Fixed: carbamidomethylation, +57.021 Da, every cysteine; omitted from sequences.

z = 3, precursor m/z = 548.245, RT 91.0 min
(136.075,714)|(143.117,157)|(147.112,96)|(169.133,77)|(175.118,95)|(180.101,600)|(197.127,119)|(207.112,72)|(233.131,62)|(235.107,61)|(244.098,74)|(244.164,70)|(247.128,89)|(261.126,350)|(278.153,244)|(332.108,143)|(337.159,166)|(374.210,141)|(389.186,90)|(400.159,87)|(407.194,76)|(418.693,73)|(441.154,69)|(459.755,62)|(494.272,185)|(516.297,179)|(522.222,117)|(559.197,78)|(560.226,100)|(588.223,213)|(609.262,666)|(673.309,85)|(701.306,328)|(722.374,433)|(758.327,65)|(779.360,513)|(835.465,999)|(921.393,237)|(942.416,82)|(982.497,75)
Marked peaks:
- 147.112: y1
- 278.153: y2
- 407.194: y3
- 522.222: y4
- 779.360: y7
- 942.416: y8
- 441.154: b4
- 588.223: b5
- 701.306: b6
- 921.393: b8
- 261.126: y2-17
- 389.186: y3-18
- 560.226: a5
- 673.309: a6
- 332.108: int. SDE
- 400.159: int. DHF
- 136.075: imm. Y
Candidate: GMDHFLYGLSDEMK
Conf.: confident
Chemical formula: C72H107N17O23S2; Monoisotopic mass: 1641.7167 Da; Share of listed intensity explained: 44%; Backbone bonds with an ion: 9 of 13; Protein's organism: Homo sapiens

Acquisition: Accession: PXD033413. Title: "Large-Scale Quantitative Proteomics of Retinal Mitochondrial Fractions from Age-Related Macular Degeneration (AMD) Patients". The sample derives from Homo sapiens. Experimental condition: material: retinal pigment epithelium, organelle-enriched fraction; clinical group: no AMD (Minnesota Grading System stage 1). Digestion was done with trypsin. Data acquired on Orbitrap Fusion Lumos.